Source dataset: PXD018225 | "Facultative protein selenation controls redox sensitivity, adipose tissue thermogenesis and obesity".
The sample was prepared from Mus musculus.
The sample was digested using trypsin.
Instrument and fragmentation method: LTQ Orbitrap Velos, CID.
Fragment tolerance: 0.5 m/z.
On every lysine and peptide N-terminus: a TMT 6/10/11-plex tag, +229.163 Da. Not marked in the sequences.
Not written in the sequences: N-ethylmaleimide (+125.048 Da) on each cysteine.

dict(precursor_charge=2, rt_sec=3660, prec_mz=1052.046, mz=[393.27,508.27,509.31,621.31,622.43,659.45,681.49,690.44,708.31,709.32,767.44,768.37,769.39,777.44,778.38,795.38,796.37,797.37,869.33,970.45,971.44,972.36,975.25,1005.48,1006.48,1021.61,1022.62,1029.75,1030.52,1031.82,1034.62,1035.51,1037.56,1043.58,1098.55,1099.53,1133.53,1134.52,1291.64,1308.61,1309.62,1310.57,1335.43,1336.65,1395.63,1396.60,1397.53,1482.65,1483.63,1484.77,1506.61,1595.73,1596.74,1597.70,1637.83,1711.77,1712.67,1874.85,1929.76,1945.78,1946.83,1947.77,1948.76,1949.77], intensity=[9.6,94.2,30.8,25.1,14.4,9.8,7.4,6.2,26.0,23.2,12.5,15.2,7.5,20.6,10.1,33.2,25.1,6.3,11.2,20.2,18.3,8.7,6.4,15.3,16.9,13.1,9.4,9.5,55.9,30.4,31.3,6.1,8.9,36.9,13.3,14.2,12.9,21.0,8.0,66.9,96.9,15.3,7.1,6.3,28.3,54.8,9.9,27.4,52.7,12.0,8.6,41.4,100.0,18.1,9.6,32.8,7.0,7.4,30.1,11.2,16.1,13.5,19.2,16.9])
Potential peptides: {"YDLSSPIQTTSTLYER": "near certain"}
Mods: only the fixed ones
Calculated mass: 2102.0735 Da
Intensity explained: 37%
Backbone bonds with an ion: 9 of 15
Taxon: Mus musculus
Observed mass: 2102.077 Da
Residues whose order the peaks leave open: P6-I7, S11-R16
Fragment ions: y6 = 768.37; y7 +T = 869.33; y8 +T = 970.45; y9 +Q = 1098.55; y11 +PI = 1308.61; y12 +S = 1395.63; y13 +S = 1482.65; y14 +L = 1595.73; b1 +Y = 393.27; b2 +D = 508.27; b3 +L = 621.31; b4 +S = 708.31; b5 +S = 795.38; b7 +PI = 1005.48; b8 +Q = 1133.53; y11-NH3 = 1291.64; b4-H2O = 690.44; b5-H2O = 777.44; b12-NH3 = 1506.61; a5 = 767.44; b2 iso1 = 509.31; y6 iso1 = 769.39; b5-H2O iso1 = 778.38